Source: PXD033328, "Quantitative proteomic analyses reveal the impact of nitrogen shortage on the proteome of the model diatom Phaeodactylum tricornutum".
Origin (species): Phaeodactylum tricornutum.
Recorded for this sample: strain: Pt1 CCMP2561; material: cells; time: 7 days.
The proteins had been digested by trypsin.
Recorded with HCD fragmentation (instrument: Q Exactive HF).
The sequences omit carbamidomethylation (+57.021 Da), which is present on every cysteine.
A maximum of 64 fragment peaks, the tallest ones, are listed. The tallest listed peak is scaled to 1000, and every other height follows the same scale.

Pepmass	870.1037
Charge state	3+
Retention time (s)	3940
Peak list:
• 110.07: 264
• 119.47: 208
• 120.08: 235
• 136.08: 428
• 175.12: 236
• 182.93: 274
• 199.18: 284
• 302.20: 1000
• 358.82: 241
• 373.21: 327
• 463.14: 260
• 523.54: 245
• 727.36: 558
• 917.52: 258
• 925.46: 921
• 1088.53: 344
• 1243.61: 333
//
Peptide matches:
- ITVHANPLADEM[Oxidation]IVYPTPEGAPEK (0.60)
- something else (0.40)
Precursor neutral mass: 2607.289 Da
Fragment annotation: 110.07 is H immonium, 136.08 is Y immonium, 373.21 is y3, 727.36 is y7, 917.52 is b9, 925.46 is y9, 1088.53 is y10